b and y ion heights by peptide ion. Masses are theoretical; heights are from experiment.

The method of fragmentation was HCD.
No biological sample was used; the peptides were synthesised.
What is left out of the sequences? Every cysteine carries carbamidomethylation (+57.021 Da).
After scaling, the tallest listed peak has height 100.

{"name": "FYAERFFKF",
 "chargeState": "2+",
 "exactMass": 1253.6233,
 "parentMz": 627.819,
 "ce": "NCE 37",
 "mass_to_charge": [944.499,1107.562,667.320,311.139,814.388,294.181,873.462,744.419,961.457,166.086,1089.552,554.285,382.176,441.250,511.219,588.318,472.753],
 "int": [100,41,25,20,19,16,15,12,12,11,7,5,4,3,2,2,1],
 "assignment": ["y7","y8","b5","b2","b6","y2","y6","y5","b7","y1","b8","y8 2+","b3","y3","b4","y4","y7 2+"]}

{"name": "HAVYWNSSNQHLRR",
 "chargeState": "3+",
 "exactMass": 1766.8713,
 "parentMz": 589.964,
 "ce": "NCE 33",
 "mass_to_charge": [780.395,815.914,209.103,730.861,649.329,175.119,308.172,556.289,499.268],
 "int": [100,80,65,45,20,16,10,8,2],
 "assignment": ["y12 2+","y13 2+","b2","y11 2+","y10 2+","y1","b3","y9 2+","y8 2+"]}

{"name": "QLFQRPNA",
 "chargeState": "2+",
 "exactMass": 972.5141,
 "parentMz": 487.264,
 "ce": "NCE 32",
 "mass_to_charge": [732.379,585.310,457.252,301.151,242.150,845.463,442.741,389.218,366.693,204.098],
 "int": [100,46,28,15,14,13,10,4,3,2],
 "assignment": ["y6","y5","y4","y3","b2","y7","b7 2+","b3","y6 2+","y2"]}

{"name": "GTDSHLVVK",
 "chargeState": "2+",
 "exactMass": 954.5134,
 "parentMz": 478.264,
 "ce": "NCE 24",
 "mass_to_charge": [147.113,449.753,797.452,399.229,809.415,710.347,246.181,159.076,611.278,341.716,682.425,458.334,345.250,498.194],
 "int": [100,89,62,56,48,40,28,26,19,17,17,12,11,11],
 "assignment": ["y1","y8 2+","y7","y7 2+","b8","b7","y2","b2","b6","y6 2+","y6","y4","y3","b5"]}

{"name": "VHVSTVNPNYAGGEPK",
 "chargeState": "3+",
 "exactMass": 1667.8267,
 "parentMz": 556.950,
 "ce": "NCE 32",
 "mass_to_charge": [244.166,558.288,487.251,737.394,466.727,721.352,237.135,336.203,623.351,524.283,932.447,835.394,423.235,948.490,430.230,556.280,147.113,417.727,361.179,620.309,1046.490,312.179,373.208,474.749,523.749,279.648],
 "int": [100,90,88,80,75,72,70,51,39,37,35,29,12,12,8,8,7,5,3,3,3,2,2,2,2,1],
 "assignment": ["y2","y6","y5","b7","y9 2+","y7","b2","b3","b6","b5","y9","y8","b4","b9","y4","b10 2+","y1","b8 2+","y7 2+","b12 2+","y10","b6 2+","y3","b9 2+","y10 2+","y6 2+"]}

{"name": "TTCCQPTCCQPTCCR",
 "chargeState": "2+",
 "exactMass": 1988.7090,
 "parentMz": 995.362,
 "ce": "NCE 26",
 "mass_to_charge": [1339.501,693.281,894.314,1467.560,1141.401,651.223,670.254,821.339,981.370,1627.590,495.180,335.150,814.299,1242.448,1297.443,523.164,944.838,1169.384,175.119],
 "int": [100,45,12,11,9,8,8,7,7,7,6,5,5,5,5,3,3,3,2],
 "assignment": ["y10","y5","y13 2+","y11","y8","b5","y10 2+","y6","y7","y12","y3","y2","y12 2+","y9","b10","b4","y14 2+","b9","y1"]}

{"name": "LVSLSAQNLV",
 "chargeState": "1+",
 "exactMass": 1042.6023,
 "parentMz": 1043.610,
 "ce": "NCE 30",
 "mass_to_charge": [813.446,926.531,300.192,213.160,571.345,500.308,699.404,473.272],
 "int": [100,92,88,81,62,52,42,38],
 "assignment": ["b8","b9","b3","b2","b6","b5","b7","y4"]}

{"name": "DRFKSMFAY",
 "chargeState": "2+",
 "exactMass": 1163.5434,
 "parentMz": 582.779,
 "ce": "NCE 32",
 "mass_to_charge": [182.081,253.118,765.371,912.440,547.299,492.242,983.477,456.723,525.266,272.135,634.331,383.189,400.187,317.669,893.423],
 "int": [100,69,40,36,35,26,20,18,18,14,14,11,7,4,1],
 "assignment": ["y1","y2","b6","b7","b4","b8 2+","b8","b7 2+","y8 2+","b2","b5","b6 2+","y3","b5 2+","y7"]}

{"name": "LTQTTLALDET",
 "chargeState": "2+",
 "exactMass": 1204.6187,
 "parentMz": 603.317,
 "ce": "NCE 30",
 "mass_to_charge": [120.066,729.414,215.139,364.135,249.108,658.377,444.245,545.293,477.219,343.198,548.256,957.525,842.498,661.340,762.388],
 "int": [100,34,31,24,22,21,16,16,15,11,11,9,7,5,3],
 "assignment": ["y1","b7","b2","y3","y2","b6","b4","b5","y4","b3","y5","b9","b8","y6","y7"]}

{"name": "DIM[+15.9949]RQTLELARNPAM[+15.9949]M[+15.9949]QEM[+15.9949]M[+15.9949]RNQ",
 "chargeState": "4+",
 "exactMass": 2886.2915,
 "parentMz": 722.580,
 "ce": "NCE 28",
 "mass_to_charge": [147.076,813.425,729.380,886.943,711.291,960.460,381.184,840.334,761.361,502.247,261.119,564.256,1003.488,1007.434,874.445,942.913,968.392,229.118,672.359,591.631,417.220,914.415,437.726,726.343,876.400,356.149,558.218,660.313,631.735,486.589],
 "int": [100,92,90,64,41,31,29,29,27,24,19,19,19,19,17,17,17,15,15,14,12,12,10,10,10,7,7,7,5,3],
 "assignment": ["y1","b14 2+","b12 2+","b15 2+","y5","b16 2+","b6 2+","y6","b6","b8 2+","y2","y4","b8","y16 2+","b7","y15 2+","y7","b2","b11 2+","b15 3+","y3","b22 3+","b7 2+","b18 3+","b21 3+","y5 2+","y8 2+","b5","y9 2+","b12 3+"]}

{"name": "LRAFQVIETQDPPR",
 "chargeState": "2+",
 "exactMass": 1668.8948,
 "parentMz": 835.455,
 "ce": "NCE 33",
 "mass_to_charge": [369.224,1301.685,175.119,272.172,955.484,957.552,270.192,713.358,1400.717],
 "int": [100,47,15,2,2,2,1,1,1],
 "assignment": ["y3","b11","y1","y2","y8","b8","b2","y6","y12"]}

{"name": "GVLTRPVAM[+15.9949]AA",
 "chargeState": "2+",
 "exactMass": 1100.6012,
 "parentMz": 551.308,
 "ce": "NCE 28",
 "mass_to_charge": [471.266,161.092,941.524,506.784,832.435,945.519,794.488,527.330,157.097,575.286,723.451,308.127,270.181,473.263,731.387,379.165,397.748,371.229,1012.561],
 "int": [100,51,51,48,46,41,36,33,31,24,24,22,17,14,13,12,10,8,2],
 "assignment": ["b9 2+","y2","b9","b10 2+","y8","y9","b8","b5","b2","y6","b7","y3","b3","y9 2+","y7","y4","b8 2+","b4","b10"]}